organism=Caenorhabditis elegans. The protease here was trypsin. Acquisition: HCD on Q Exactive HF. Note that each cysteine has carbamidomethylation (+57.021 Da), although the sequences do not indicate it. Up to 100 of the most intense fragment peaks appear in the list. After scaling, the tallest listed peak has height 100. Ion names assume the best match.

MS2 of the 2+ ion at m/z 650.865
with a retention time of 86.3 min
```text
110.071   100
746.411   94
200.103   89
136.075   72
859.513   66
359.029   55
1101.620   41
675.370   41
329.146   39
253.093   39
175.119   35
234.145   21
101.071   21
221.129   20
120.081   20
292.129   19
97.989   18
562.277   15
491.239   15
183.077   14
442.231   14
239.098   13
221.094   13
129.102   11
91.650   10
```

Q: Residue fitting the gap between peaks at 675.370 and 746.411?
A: For a gap of 71.041, the match is alanine (A), with residue mass 71.037.

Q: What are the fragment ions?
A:
y1 +R 175.119
y6 675.370
y7 +A 746.411
y8 +L 859.513
y10 +EL 1101.620
b2 +AQ 200.103
b3 +E 329.146
b4 +L 442.231
b2-17 183.077
imm(Q) 101.071

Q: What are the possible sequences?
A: AQELLAASTQIR
Confidence in the match: near certain
Other possibilities: none in contention

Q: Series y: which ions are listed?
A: y1, y6, y7, y8 and y10.

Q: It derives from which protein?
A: Uncharacterized protein F15G9.1 (F15G9.1, Q10033), residues 158 to 169 (other genes whose proteins hold it: 1).

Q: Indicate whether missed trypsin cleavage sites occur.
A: The peptide contains none.

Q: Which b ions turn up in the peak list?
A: b2, b3 and b4.